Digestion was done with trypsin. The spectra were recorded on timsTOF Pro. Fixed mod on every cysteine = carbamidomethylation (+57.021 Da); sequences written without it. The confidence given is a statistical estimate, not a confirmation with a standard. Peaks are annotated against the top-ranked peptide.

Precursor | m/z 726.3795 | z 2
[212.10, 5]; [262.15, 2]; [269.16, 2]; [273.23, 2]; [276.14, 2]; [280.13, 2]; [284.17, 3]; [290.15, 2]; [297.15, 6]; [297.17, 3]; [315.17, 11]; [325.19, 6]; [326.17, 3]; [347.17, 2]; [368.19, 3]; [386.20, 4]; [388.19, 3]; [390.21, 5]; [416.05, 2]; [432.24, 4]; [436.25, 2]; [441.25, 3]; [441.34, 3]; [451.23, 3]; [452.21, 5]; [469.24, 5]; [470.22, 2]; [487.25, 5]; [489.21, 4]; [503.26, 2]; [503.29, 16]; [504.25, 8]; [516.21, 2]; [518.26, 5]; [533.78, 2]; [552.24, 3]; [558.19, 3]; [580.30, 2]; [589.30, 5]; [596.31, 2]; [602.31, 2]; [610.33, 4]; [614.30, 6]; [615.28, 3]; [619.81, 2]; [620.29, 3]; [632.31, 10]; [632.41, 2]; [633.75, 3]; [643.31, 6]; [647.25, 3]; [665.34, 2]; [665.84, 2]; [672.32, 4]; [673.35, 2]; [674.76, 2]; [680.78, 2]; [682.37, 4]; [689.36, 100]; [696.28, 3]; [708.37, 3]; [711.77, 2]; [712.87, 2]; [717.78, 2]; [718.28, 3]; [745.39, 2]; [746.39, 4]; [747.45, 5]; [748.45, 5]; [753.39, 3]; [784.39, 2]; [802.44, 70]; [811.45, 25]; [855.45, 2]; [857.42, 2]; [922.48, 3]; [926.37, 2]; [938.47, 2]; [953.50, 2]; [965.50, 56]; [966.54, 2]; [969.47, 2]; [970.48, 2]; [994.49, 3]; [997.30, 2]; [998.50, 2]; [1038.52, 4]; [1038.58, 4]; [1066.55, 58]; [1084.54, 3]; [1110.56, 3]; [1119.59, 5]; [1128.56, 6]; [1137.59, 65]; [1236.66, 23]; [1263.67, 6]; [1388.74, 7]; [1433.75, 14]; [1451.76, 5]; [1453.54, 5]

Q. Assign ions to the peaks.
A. 262.15 is y2, 390.21 is y3, 503.29 is y4, 689.36 is y6, 802.44 is y7, 965.50 is y8, 1066.55 is y9, 533.78 is y9^2, 1137.59 is y10, 1236.66 is y11, 315.17 is b3, 386.20 is b4, 487.25 is b5, 672.32 is y6-NH3, 1119.59 is y10-H2O, 297.15 is b3-H2O, 368.19 is b4-H2O, 469.24 is b5-H2O, 470.22 is b5-NH3, 632.31 is b6-H2O, 745.39 is b7-H2O

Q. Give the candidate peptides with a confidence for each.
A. NTVATYLGEIQSR
Reliability: strong, 95%

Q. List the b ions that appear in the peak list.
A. b3, b4 and b5.

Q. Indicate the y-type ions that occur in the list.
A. y2, y3, y4, y6, y7, y8, y9, y10 and y11.

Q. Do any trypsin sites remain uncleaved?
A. No missed cleavages.

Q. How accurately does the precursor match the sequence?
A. Taking 726.3781 as the calculated m/z, the error equals +2.0 ppm.